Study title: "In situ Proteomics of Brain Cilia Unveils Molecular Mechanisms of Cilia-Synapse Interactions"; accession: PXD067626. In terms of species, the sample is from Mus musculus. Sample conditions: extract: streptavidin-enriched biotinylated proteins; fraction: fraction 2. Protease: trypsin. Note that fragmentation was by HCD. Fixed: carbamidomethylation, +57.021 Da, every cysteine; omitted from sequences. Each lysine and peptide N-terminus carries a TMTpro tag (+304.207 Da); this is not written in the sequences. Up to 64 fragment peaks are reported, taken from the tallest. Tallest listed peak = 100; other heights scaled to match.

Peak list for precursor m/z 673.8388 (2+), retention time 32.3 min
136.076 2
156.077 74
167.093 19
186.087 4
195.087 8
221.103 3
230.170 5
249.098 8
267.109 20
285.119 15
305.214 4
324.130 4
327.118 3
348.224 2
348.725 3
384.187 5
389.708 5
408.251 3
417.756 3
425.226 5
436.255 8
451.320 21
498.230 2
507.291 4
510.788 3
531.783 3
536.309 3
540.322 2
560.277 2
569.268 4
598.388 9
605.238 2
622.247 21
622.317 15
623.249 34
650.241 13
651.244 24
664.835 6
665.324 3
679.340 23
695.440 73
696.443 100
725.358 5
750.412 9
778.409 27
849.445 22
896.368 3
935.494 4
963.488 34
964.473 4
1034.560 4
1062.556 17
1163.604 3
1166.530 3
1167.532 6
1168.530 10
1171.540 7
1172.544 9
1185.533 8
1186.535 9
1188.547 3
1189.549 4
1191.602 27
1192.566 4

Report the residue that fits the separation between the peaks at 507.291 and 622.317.
A residue mass of 115.027, that of aspartate (D), matches the observed gap of 115.026.

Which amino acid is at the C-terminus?
Histidine (H).

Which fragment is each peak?
  156.077 y1
  267.109 y2-H2O
  285.119 y2
  305.214 cleaved tag
  384.187 y3
  436.255 b1
  498.230 y4
  507.291 b2
  569.268 y5
  622.317 b3
  664.835 precursor-H2O^2+
  665.324 precursor-NH3^2+
  679.340 b4
  725.358 y7
  750.412 a5
  778.409 b5
  849.445 b6
  935.494 a7
  963.488 b7
  1034.560 a8
  1062.556 b8
  1163.604 a9
  1191.602 b9

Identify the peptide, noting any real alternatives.
* MADGVANVEH (confident)

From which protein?
Cytosolic 5'-nucleotidase 3A (Nt5c3a, Q9D020), residues 279 to 288.